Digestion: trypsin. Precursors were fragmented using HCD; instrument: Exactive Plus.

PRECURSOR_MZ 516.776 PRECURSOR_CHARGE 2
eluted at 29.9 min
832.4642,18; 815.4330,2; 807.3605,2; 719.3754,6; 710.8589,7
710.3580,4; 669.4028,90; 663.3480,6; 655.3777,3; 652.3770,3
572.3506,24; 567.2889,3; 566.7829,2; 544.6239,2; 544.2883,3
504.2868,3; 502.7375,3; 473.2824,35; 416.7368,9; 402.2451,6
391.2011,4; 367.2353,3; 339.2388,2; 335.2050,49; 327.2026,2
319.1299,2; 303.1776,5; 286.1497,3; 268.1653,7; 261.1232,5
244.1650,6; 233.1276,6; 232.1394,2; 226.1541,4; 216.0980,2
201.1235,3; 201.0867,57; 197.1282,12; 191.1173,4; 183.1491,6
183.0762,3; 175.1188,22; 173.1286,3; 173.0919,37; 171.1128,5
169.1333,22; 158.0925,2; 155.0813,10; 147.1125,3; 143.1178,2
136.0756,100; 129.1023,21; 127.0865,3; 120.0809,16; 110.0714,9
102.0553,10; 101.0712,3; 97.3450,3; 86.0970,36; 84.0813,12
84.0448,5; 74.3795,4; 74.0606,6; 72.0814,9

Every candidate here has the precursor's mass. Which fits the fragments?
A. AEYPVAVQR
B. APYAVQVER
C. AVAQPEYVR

A

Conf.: 99%
Interpreted peaks: 72.0814 imm(V), 84.0448 imm(E-H2O), 101.0712 imm(Q), 102.0553 imm(E), 136.0756 imm(Y), 143.1178 VA-CO internal, 158.0925 y(1)-NH3, 169.1333 PV-CO internal, 171.1128 VA internal, 173.0919 a(2), 175.1188 y(1), 183.0762 b(2)-H2O, 197.1282 PV internal, 201.0867 b(2), 233.1276 YP-CO internal, 261.1232 YP internal, 268.1653 PVA internal, 286.1497 y(2)-NH3, 303.1776 y(2), 335.2050 y(6)^2, 367.2353 PVAV internal, 402.2451 y(3), 416.7368 y(7)^2, 473.2824 y(4), 572.3506 y(5), 652.3770 y(6)-NH3, 669.4028 y(6), 815.4330 y(7)-NH3, 832.4642 y(7)